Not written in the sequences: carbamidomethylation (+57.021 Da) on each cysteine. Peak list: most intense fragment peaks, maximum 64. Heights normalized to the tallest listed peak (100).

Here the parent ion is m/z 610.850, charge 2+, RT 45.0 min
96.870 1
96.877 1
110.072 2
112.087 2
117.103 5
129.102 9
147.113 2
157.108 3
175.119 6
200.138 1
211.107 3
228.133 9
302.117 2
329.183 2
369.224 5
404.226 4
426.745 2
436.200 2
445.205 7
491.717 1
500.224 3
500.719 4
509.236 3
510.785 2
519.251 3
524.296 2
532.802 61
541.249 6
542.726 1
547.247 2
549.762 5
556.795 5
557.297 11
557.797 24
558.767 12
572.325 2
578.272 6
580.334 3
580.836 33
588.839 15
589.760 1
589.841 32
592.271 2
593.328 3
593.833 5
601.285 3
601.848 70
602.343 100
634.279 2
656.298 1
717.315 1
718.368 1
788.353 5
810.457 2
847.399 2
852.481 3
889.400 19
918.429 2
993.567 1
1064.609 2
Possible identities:
1. RAPAQTARPPR | likely, 80%
Measured neutral mass: 1219.685 Da
Assignments: p-NH3^2 = 602.343, p-H2O^2 = 601.848, y10^2 = 532.802, y1 = 175.119, y3 = 369.224, y7-H2O^2 = 404.226, y1-H2O = 157.108, b8 = 852.481, y10 = 1064.609, b5 = 524.296, imm(R-NH3) = 112.087, b8^2 = 426.745, y9 = 993.567

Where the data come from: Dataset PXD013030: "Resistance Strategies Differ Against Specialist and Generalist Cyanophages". Sample details: organism: Synechococcus; treatment: cyanophage infection. Protein cleavage by trypsin. The peptide ions were fragmented by HCD; the mass spectrometer was Q Exactive.